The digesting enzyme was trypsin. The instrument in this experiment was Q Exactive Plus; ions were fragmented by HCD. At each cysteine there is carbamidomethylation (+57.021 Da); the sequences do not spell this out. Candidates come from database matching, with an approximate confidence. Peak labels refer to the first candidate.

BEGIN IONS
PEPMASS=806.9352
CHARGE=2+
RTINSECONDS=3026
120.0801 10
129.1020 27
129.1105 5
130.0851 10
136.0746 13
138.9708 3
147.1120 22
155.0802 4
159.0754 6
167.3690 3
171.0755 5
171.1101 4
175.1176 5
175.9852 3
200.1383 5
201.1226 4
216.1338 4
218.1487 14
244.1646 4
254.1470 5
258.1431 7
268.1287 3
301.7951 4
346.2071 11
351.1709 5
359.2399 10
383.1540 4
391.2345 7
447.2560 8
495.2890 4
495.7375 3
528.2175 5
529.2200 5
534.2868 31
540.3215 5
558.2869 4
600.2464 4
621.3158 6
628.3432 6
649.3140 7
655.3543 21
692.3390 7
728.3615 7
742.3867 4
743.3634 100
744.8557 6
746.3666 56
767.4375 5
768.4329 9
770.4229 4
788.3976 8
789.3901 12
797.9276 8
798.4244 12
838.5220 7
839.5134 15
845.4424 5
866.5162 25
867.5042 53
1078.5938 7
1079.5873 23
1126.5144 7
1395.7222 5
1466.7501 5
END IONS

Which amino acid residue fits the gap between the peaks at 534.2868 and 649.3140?
The two peaks differ by 115.0272; this matches asparagine (N) with deamidation, residue mass 115.0269.

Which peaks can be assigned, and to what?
{"746.3666": "y8+", "867.5042": "b9+", "534.2868": "y6+", "129.1020": "y1-H2O+", "1079.5873": "b11+", "147.1120": "y1+", "655.3543": "b7+", "839.5134": "a9+", "218.1487": "y2+", "798.4244": "parent-NH3++", "346.2071": "y4+", "130.0851": "y1-NH3+", "768.4329": "b8+", "797.9276": "parent-H2O++", "447.2560": "y5+", "728.3615": "y8-H2O+", "649.3140": "y7+", "159.0754": "internal TG", "200.1383": "y2-H2O+", "1395.7222": "b15+", "1466.7501": "b16+", "845.4424": "y9+", "540.3215": "b6+", "201.1226": "y2-NH3+"}

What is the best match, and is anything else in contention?
ARAAAVN(+0.98)IVPN(+0.98)STGAAK
Match confidence: 99%

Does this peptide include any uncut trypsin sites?
1; cleavage was missed after R2.

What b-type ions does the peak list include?
b6, b7, b8, b9, b11, b15 and b16.

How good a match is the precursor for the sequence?
Calculated m/z 806.9363 implies an error of -1.4 ppm.

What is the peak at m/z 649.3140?
At m/z 649.3140: y7+, corresponding to the last 7 residues (NSTGAAK), charge 1+.